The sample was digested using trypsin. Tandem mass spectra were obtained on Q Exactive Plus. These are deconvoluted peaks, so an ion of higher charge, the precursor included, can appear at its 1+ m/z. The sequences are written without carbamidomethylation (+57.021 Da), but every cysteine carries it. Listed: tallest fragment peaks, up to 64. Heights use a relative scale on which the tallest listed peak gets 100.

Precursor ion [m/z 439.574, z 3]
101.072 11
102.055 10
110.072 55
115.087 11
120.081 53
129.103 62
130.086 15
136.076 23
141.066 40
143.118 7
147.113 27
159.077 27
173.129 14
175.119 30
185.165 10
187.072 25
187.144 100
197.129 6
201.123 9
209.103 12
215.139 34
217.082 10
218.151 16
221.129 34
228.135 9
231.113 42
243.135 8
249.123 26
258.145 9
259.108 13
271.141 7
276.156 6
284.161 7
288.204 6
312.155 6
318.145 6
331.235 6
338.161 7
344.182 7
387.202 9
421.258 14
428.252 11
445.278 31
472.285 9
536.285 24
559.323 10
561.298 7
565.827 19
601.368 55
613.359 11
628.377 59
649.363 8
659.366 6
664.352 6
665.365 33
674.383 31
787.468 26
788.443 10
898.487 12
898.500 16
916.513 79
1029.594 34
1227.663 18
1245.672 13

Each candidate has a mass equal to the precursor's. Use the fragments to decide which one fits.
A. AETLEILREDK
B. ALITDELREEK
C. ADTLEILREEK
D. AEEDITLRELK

C

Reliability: firm, 99%
Labelled peaks: imm. E at 102.055, y1-H2O at 129.103, y1-NH3 at 130.086, y1 at 147.113, a2 at 159.077, b2 at 187.072, y2-H2O at 258.145, y2 at 276.156, internal TLE at 344.182, y4 at 561.298, y9^2 at 565.827, y5 at 674.383, y6 at 787.468, y7-H2O at 898.500, y7 at 916.513, y8 at 1029.594, y10-H2O at 1227.663, y10 at 1245.672